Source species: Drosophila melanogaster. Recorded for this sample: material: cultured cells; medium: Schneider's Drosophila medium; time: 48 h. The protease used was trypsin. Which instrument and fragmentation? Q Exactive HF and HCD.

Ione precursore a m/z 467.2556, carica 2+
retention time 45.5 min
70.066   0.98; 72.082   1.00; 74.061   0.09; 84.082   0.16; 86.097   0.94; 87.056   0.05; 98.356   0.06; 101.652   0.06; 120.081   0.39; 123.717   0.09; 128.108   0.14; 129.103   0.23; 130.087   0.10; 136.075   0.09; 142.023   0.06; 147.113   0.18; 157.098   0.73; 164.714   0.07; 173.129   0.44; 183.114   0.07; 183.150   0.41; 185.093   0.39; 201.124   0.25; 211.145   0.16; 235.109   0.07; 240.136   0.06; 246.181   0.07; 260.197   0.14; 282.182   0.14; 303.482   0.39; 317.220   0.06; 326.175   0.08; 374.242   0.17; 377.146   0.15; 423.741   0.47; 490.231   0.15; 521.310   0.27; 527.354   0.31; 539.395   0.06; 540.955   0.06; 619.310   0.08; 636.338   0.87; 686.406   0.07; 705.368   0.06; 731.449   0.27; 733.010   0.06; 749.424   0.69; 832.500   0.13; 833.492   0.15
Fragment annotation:
m/z 147.113: y1
m/z 260.197: y2
m/z 374.242: y3
m/z 521.310: y4
m/z 636.338: y5
m/z 749.424: y6
m/z 423.741: y7²⁺
m/z 185.093: b2
m/z 129.103: y1-H2O
m/z 130.087: y1-NH3
m/z 619.310: y5-NH3
m/z 157.098: a2
m/z 183.150: int. PI-CO
m/z 211.145: int. PI
m/z 326.175: int. PID
m/z 377.146: int. DFN
m/z 490.231: int. IDFN
m/z 70.066: P immonium
m/z 84.082: K-NH3 immonium
m/z 86.097: L/I immonium
m/z 87.056: N immonium
m/z 120.081: F immonium
Leading candidate: SPIDFNLK
Estimated confidence: 99%
Not ruled out: none found
PTMs: none | Formula: C43H68N10O13 | Calculated mass: 932.4967 Da | Mass error: -0.1 ppm | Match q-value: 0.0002 | Protein match: Glycogen phosphorylase (Glyp, Q9XTL9) | Location: 249-256 | Observed mass: 932.497 Da | Order not shown by the fragments: none
Probably co-isolated: VTGFPLAVK [z=2] - b2 201.124, y2 246.181, y3 317.220, y5 527.354, y7 731.449, y8 832.500